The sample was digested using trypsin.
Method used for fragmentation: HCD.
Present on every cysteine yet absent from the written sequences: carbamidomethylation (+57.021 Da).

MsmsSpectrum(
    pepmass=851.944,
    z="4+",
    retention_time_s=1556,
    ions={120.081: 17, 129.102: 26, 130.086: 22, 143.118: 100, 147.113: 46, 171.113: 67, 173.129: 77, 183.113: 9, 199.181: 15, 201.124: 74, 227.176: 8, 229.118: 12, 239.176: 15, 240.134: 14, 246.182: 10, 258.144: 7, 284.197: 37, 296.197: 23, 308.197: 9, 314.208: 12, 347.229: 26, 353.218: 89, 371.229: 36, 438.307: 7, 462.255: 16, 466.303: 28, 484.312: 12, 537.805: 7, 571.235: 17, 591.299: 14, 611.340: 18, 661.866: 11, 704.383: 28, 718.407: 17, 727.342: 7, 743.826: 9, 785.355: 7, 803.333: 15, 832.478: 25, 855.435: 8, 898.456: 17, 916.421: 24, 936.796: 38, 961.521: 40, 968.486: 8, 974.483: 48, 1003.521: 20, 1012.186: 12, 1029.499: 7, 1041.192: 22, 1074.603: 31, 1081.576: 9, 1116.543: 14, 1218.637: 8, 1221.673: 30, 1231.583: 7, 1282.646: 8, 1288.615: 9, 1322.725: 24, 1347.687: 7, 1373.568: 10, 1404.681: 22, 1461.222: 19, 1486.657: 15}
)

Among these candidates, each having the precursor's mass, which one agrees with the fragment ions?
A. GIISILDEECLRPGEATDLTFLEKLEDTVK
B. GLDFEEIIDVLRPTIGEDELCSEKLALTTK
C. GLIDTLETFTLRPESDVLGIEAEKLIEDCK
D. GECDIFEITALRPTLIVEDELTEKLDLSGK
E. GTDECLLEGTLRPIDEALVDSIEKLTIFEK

Answer A: GIISILDEECLRPGEATDLTFLEKLEDTVK. Count the b and y ions that match: 30 for A, 2 for B, 7 for C, 2 for D and 3 for E.

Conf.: 99%
Peaks accounted for: {"120.081": "imm. F", "129.102": "y1-18", "130.086": "y1-17", "143.118": "a2", "147.113": "y1", "171.113": "b2", "173.129": "internal IS-28", "183.113": "internal IS-18", "199.181": "internal II-28", "201.124": "internal IS", "227.176": "internal II", "229.118": "internal LD", "240.134": "internal EK-18", "246.182": "y2", "258.144": "internal EK", "284.197": "b3", "296.197": "internal IIS-18", "314.208": "internal IIS", "347.229": "y3", "353.218": "b4-18", "371.229": "b4", "462.255": "y4", "466.303": "b5-18", "484.312": "b5", "537.805": "y9(2+)", "571.235": "internal PGEATD", "591.299": "y5", "611.340": "y10(2+)", "661.866": "y11(2+)", "704.383": "y6", "718.407": "y12(2+)", "832.478": "y7", "855.435": "y22(3+)", "898.456": "y23(3+)", "936.796": "y24(3+)", "961.521": "y8", "974.483": "y25(3+)", "1003.521": "y18(2+)", "1012.186": "y26(3+)", "1041.192": "y27(3+)", "1074.603": "y9", "1081.576": "y19(2+)", "1221.673": "y10", "1282.646": "y22(2+)", "1322.725": "y11", "1404.681": "y24(2+)", "1461.222": "y25(2+)"}